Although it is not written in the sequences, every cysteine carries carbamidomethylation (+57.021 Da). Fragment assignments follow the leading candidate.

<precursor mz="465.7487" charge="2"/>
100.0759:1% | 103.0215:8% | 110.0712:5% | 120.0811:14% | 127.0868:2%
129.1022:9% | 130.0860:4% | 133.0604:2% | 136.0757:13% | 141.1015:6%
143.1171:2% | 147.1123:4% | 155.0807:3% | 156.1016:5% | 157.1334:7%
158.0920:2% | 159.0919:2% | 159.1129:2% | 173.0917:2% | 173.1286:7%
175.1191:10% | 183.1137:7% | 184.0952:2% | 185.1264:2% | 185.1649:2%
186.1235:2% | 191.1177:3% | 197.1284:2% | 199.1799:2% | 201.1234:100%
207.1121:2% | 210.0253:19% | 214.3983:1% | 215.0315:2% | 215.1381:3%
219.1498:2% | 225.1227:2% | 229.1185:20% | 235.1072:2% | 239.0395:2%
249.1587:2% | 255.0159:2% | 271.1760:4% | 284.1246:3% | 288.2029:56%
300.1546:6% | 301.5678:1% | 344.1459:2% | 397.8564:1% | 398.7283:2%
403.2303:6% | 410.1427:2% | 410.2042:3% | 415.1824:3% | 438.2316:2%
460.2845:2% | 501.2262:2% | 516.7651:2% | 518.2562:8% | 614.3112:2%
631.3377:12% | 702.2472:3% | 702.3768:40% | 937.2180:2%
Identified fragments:
m/z 175.1191: y1
m/z 288.2029: y2
m/z 403.2303: y3
m/z 518.2562: y4
m/z 631.3377: y5
m/z 702.3768: y6
m/z 229.1185: b2
m/z 300.1546: b3
m/z 158.0920: y1-17
m/z 271.1760: y2-17
m/z 501.2262: y4-17
m/z 614.3112: y5-17
m/z 201.1234: a2
m/z 157.1334: internal-IA-28
m/z 185.1264: internal-IA
m/z 344.1459: internal-LDD
m/z 415.1824: internal-ALDD
Rank 1: DIALDDIR [99%]
Mods: none; Formula: C39H67N11O15; Calculated mass: 929.4818 Da; Precursor mass error: +1.1 ppm; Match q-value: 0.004; Precursor neutral mass: 929.483 Da; Specificity: one end was not made by the enzyme

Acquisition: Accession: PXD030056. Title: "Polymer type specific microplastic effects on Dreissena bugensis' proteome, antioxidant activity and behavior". The material is from Dreissena rostriformis bugensis. Sample conditions: material: digestive gland. Digestion was done with trypsin. The data come from Q Exactive HF-X.